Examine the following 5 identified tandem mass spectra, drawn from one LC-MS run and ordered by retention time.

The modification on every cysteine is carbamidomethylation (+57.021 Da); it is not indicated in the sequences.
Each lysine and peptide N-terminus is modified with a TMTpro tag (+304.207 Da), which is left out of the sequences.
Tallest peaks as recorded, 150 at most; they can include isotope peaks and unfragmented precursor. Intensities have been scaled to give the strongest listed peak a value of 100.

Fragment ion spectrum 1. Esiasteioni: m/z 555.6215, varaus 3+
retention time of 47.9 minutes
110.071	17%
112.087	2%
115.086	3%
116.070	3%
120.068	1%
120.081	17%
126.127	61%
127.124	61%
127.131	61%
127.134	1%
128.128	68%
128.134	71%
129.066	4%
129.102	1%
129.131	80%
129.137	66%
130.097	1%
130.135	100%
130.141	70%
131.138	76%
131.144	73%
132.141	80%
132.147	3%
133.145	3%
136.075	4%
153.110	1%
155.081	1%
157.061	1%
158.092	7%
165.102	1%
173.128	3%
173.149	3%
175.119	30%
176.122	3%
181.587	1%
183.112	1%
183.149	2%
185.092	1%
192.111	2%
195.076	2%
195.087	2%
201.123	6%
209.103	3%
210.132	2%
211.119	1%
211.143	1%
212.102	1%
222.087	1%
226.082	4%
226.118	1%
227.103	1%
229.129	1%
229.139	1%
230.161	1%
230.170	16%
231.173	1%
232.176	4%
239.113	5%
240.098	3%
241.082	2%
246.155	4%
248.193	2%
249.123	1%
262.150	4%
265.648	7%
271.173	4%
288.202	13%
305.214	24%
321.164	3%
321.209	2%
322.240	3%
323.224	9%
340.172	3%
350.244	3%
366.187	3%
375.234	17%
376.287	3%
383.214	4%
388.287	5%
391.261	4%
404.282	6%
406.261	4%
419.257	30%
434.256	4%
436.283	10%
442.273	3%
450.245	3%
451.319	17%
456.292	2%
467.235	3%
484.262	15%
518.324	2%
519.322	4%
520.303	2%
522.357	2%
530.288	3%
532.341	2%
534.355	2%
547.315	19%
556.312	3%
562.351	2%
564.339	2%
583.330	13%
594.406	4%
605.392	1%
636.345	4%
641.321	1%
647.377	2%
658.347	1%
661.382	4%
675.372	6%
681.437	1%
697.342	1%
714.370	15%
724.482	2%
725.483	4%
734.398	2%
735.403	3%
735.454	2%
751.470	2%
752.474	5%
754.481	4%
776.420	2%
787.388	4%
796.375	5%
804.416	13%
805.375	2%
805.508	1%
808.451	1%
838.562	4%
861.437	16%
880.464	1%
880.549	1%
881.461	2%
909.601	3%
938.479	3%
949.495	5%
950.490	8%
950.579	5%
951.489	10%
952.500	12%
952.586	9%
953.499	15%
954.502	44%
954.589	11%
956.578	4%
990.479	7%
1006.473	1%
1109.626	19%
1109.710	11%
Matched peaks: y_1 (175.119), y_2 (246.155), y_3 (383.214), y_3++ (192.111), y_4 (484.262), y_5 (583.330), y_6 (714.370), y_7 (861.437), y_8 (990.479), b_1 (419.257), b_2 (547.315), b_3 (675.372), b_4 (804.416), b_5 (951.489), y_1-NH3 (158.092), y_2-NH3 (229.129), y_3-NH3 (366.187), y_4-NH3 (467.235), y_6-NH3 (697.342), b_2-NH3 (530.288), b_3-NH3 (658.347), b_4-NH3 (787.388), a_1 (391.261), a_2 (519.322), a_3 (647.377), a_4 (776.420), immonium H (110.071), immonium R-NH3 (112.087), immonium F (120.081), whole tag (305.214), tag reporter (126.127), tag reporter (127.124), tag reporter (127.131), tag reporter (127.134), tag reporter (128.128), tag reporter (128.134), tag reporter (129.131), tag reporter (129.137), tag reporter (130.135), tag reporter (130.141), tag reporter (131.138), tag reporter (131.144), tag reporter (132.141), tag reporter (132.147), tag reporter (133.145), y_1 iso1 (176.122)
Proposed peptides:
- NQQEFMVTHAR, 99%
Formula: C65[13C]7H114N20[15N]2O21S; Protein: Plasminogen receptor (KT) (Plgrkt, Q9D3P8); Observed mass: 1663.843 Da

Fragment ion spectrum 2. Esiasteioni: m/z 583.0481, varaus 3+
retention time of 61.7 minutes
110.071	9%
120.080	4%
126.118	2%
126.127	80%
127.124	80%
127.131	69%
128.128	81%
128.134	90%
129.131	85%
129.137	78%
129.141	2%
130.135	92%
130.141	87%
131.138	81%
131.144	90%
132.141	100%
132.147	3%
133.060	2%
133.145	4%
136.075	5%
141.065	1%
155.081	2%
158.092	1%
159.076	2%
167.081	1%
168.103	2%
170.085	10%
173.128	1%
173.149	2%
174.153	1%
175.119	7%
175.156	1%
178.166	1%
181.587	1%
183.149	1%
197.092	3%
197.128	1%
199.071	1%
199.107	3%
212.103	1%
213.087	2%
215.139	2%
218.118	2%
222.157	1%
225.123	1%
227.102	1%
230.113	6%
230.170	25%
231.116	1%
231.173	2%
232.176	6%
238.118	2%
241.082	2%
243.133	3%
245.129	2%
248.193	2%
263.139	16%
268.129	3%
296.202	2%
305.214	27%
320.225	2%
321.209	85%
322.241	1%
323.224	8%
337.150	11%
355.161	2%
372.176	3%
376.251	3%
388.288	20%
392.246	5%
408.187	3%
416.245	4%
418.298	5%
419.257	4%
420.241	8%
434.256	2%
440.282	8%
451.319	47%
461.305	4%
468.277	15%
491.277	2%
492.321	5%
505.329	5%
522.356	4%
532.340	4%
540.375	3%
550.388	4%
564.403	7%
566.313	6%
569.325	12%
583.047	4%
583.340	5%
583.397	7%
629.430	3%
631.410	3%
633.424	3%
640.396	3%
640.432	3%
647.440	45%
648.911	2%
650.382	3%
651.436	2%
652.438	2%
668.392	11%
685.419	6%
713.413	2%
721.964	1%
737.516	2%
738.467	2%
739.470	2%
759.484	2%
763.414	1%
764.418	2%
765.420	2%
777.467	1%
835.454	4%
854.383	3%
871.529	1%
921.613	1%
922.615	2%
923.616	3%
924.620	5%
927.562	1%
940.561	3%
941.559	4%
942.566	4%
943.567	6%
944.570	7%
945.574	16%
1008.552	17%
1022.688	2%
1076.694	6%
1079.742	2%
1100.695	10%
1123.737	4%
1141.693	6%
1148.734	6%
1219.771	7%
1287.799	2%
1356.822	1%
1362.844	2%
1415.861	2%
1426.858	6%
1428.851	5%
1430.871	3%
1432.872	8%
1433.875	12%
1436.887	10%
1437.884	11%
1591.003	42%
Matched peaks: y_1 (451.319), y_2 (550.388), y_3 (647.440), y_4 (1079.742), y_4++ (540.375), y_6++ (640.432), b_1 (468.277), b_2 (569.325), b_3 (668.392), b_4 (1100.695), b_6++ (648.911), y_3-H2O (629.430), b_3-H2O (650.382), a_1 (440.282), a_3 (640.396), parent+++ (583.047), internal TVK (633.424), immonium Y (136.075), whole tag (305.214), tag reporter (126.118), tag reporter (126.127), tag reporter (127.124), tag reporter (127.131), tag reporter (128.128), tag reporter (128.134), tag reporter (129.131), tag reporter (129.137), tag reporter (129.141), tag reporter (130.135), tag reporter (130.141), tag reporter (131.138), tag reporter (131.144), tag reporter (132.141), tag reporter (132.147), tag reporter (133.145)
Proposed peptides:
- YTVKPVK, 99%
Formula: C64[13C]21H142N12[15N]6O19; Protein: Large ribosomal subunit protein uL2m (Mrpl2, Q9D773); Observed mass: 1746.122 Da

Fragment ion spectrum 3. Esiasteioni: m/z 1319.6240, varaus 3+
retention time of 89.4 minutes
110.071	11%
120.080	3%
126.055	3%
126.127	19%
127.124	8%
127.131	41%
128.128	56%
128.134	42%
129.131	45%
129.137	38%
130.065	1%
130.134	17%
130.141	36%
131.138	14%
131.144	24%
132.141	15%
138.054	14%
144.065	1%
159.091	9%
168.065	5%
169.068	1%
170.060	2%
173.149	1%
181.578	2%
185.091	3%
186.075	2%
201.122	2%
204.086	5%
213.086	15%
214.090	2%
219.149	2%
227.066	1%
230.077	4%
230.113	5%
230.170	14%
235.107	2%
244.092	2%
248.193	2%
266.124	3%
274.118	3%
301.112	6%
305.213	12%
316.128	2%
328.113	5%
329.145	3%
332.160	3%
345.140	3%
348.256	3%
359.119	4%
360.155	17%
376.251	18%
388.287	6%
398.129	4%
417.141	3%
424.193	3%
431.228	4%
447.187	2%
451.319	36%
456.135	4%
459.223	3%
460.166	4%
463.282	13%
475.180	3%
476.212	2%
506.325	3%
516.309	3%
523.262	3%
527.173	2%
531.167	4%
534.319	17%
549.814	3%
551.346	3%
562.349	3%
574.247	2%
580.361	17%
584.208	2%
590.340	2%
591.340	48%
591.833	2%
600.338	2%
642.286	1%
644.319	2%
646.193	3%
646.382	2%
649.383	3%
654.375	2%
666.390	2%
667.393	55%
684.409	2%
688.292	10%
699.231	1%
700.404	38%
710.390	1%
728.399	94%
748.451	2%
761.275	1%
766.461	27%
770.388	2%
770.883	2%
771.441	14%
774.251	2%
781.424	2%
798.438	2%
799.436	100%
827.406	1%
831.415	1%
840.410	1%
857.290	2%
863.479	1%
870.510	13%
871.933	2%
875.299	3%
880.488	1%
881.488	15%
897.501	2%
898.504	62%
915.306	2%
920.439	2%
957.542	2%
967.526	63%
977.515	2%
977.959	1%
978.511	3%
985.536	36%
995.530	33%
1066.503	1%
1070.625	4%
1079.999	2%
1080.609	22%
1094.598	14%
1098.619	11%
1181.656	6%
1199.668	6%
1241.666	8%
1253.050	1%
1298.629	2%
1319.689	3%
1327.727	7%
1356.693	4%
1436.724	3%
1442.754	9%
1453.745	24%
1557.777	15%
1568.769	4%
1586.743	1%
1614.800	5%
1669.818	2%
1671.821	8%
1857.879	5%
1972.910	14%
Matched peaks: y_1 (451.319), y_2 (580.361), y_3 (667.393), y_4 (766.461), y_5 (881.488), y_6 (995.530), y_7 (1094.598), y_8 (1241.666), y_9 (1356.693), y_10 (1453.745), y_11 (1568.769), y_12 (1669.818), b_1 (376.251), b_2 (463.282), b_3 (534.319), b_4 (591.340), b_5 (728.399), b_6 (799.436), b_7 (898.504), b_8 (985.536), b_9 (1098.619), b_9++ (549.814), b_10 (1199.668), b_10++ (600.338), b_11 (1327.727), b_12 (1442.754), b_13 (1557.777), b_14 (1614.800), b_15 (1671.821), b_16++ (871.933), b_17 (1857.879), b_18 (1972.910), b_19++ (1079.999), y_2-H2O (562.349), y_3-H2O (649.383), y_4-H2O (748.451), y_5-H2O (863.479), y_6-H2O (977.515), y_6-NH3 (978.511), y_10-NH3 (1436.724), b_3-H2O (516.309), b_5-H2O (710.390), b_6-H2O (781.424), b_7-H2O (880.488), b_8-H2O (967.526), b_9-H2O (1080.609), b_10-H2O (1181.656), b_13-H2O++ (770.388), b_13-NH3++ (770.883), b_15-H2O++ (827.406), b_17-H2O++ (920.439), b_18-H2O++ (977.959), a_1 (348.256), a_3 (506.325), a_5 (700.404), a_6 (771.441), a_7 (870.510), a_8 (957.542), a_9 (1070.625), internal DP-CO (185.091), internal SI (201.122), internal DP (213.086), internal ND (230.077), internal TQ (230.113), internal QD (244.092), internal AGH (266.124), internal DGGA (301.112), internal WE (316.128), internal DPD (328.113), internal VND (329.145), internal TQD (345.140), internal QDD (359.119), internal PDF (360.155), internal DDW (417.141), internal PDFV (459.223), internal TQDD (460.166), internal DPDF (475.180), internal DFVN (476.212), internal PDFVND (688.292), immonium H (110.071), immonium F (120.080), immonium W (159.091), whole tag (305.213), tag reporter (126.127), tag reporter (127.124), tag reporter (127.131), tag reporter (128.128), tag reporter (128.134), tag reporter (129.131), tag reporter (129.137), tag reporter (130.134), tag reporter (130.141), tag reporter (131.138), tag reporter (131.144), tag reporter (132.141), internal DP iso1 (214.090)
Proposed peptides:
- ASAGHAVSITQDDGGADDWETDPDFVNDVSEK, 99%
Formula: C156[13C]14H256N40[15N]4O64; Protein: Src substrate cortactin (Cttn, Q60598); Observed mass: 3955.850 Da

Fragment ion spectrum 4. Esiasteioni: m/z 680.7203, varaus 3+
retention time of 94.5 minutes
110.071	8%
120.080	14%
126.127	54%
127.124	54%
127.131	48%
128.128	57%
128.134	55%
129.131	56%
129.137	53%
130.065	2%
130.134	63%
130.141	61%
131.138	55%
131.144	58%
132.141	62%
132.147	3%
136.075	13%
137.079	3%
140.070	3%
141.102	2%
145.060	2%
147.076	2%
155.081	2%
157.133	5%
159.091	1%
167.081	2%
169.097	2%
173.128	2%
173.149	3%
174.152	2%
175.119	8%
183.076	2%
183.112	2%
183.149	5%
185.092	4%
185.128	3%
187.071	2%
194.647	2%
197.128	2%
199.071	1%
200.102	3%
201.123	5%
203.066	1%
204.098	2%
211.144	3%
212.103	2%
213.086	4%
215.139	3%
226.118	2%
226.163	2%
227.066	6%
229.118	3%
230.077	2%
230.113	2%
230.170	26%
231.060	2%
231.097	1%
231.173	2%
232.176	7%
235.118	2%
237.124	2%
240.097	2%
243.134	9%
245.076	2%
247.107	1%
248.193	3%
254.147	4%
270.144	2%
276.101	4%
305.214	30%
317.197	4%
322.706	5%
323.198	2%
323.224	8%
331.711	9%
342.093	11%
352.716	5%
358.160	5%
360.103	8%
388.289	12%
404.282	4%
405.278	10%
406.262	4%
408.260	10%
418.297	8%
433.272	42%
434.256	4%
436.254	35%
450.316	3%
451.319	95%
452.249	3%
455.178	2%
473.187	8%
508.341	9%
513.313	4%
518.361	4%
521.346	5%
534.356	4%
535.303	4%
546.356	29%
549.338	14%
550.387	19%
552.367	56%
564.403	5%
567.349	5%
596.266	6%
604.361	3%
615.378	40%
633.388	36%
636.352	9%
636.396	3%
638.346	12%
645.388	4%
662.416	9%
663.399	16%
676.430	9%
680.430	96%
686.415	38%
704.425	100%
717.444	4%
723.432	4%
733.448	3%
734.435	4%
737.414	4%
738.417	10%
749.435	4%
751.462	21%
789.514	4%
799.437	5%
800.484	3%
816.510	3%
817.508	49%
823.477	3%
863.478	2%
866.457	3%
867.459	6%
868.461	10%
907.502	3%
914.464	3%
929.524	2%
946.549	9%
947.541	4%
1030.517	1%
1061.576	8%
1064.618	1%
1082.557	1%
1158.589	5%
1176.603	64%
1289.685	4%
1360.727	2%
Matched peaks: y_1 (451.319), y_1++ (226.163), y_2 (552.367), y_4 (751.462), b_1 (433.272), b_2 (546.356), b_3 (633.388), b_4 (704.425), b_5 (817.508), b_6 (946.549), b_7 (1061.576), b_8 (1176.603), b_9 (1289.685), b_10 (1360.727), y_2-H2O (534.356), y_3-H2O (662.416), y_3-NH3 (663.399), y_3-H2O++ (331.711), y_4-H2O (733.448), y_4-NH3 (734.435), b_3-H2O (615.378), b_4-H2O (686.415), b_5-NH3 (800.484), b_6-NH3 (929.524), b_8-H2O (1158.589), a_1 (405.278), a_2 (518.361), a_4 (676.430), a_5 (789.514), internal AL-CO (157.133), internal IS-CO (173.128), internal IS-H2O (183.112), internal AL (185.128), internal AQ (200.102), internal IS (201.123), internal DD-CO (203.066), internal QT-H2O (212.103), internal LE-CO (215.139), internal ED-H2O (227.066), internal DL (229.118), internal QT (230.113), internal DD (231.060), internal LE (243.134), internal ED (245.076), internal EDD-H2O (342.093), internal LED (358.160), internal EDD (360.103), internal LEDD (473.187), whole tag (305.214), tag reporter (126.127), tag reporter (127.124), tag reporter (127.131), tag reporter (128.128), tag reporter (128.134), tag reporter (129.131), tag reporter (129.137), tag reporter (130.134), tag reporter (130.141), tag reporter (131.138), tag reporter (131.144), tag reporter (132.141), tag reporter (132.147)
Proposed peptides:
- QISALEDDLAQTK, 99%
Formula: C76[13C]14H152N18[15N]4O30; Protein: Nuclear distribution protein nudE homolog 1 (Nde1, Q9CZA6); Observed mass: 2039.139 Da

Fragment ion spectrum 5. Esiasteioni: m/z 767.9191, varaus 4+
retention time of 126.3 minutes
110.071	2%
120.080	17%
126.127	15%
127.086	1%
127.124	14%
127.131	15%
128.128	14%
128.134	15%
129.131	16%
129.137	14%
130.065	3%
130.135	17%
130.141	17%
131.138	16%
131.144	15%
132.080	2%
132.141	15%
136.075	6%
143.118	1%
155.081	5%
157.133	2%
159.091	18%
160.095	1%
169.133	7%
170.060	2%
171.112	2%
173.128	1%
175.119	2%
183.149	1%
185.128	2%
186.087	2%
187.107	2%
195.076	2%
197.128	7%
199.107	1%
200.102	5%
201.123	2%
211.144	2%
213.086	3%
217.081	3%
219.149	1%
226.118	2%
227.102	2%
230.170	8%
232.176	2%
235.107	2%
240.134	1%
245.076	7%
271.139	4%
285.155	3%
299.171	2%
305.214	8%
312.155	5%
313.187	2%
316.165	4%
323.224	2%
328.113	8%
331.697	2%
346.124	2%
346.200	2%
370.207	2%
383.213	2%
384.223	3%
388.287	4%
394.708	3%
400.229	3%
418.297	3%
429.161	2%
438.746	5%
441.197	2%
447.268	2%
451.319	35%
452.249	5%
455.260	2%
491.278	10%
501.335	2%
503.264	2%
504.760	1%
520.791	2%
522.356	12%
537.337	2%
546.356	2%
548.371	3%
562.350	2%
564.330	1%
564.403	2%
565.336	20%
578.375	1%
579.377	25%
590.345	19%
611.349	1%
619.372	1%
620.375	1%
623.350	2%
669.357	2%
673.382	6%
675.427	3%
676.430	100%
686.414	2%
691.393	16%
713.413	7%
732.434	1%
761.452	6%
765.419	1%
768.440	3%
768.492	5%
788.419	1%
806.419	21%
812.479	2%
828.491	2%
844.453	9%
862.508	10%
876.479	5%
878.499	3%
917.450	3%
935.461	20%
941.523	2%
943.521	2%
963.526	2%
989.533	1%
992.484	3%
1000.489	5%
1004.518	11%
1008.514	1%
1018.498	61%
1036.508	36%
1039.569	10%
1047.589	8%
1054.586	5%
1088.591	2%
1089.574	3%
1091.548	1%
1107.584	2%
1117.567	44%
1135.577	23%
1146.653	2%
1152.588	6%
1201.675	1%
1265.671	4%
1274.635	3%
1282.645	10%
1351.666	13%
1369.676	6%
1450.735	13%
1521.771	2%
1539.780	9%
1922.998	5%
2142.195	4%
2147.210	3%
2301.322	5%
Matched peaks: y_1 (451.319), y_2 (522.356), y_3 (579.377), y_4 (676.430), y_5 (862.508), y_7 (1047.589), y_8 (1146.653), y_10++ (673.382), b_2 (491.278), b_3 (590.345), b_4 (691.393), b_5 (806.419), b_6 (935.461), b_7 (1036.508), b_8 (1135.577), b_9 (1282.645), b_10 (1369.676), b_12 (1539.780), b_16 (1922.998), b_6-H2O (917.450), b_7-H2O (1018.498), b_8-H2O (1117.567), b_10-H2O (1351.666), b_11-H2O (1450.735), b_12-H2O (1521.771), a_3 (562.350), a_7 (1008.514), a_8 (1107.584), internal PG-CO (127.086), internal VA-CO (143.118), internal PG (155.081), internal AL-CO (157.133), internal VA (171.112), internal VT-CO (173.128), internal AL (185.128), internal GQ (186.087), internal SV (187.107), internal AQ (200.102), internal VT (201.123), internal TD (217.081), internal PGA (226.118), internal FS (235.107), internal DE (245.076), internal AQA (271.139), internal VGQ (285.155), internal QAV (299.171), internal LAQ (313.187), internal TDE-H2O (328.113), internal TDE (346.124), internal AQAV (370.207), internal ALAQ (384.223), immonium F (120.080), immonium W (159.091), whole tag (305.214), tag reporter (126.127), tag reporter (127.124), tag reporter (127.131), tag reporter (128.128), tag reporter (128.134), tag reporter (129.131), tag reporter (129.137), tag reporter (130.135), tag reporter (130.141), tag reporter (131.138), tag reporter (131.144), tag reporter (132.141), immonium W iso1 (160.095)
Proposed peptides:
- GEVTDETVFSVALAQAVGQWPGAK, 99%
Formula: C126[13C]14H220N30[15N]4O42; Protein: GH3 domain-containing protein (Ghdc, Q99J23); Observed mass: 3067.647 Da

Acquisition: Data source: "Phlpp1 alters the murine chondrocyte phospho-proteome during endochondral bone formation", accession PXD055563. Organism: Mus musculus. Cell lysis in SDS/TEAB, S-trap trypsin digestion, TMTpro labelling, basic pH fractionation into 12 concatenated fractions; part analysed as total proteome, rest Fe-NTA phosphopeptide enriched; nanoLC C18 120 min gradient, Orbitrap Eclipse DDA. Sample conditions: material: chondrocytes; extract: total protein (unenriched); fraction: 10. For digestion, trypsin was used.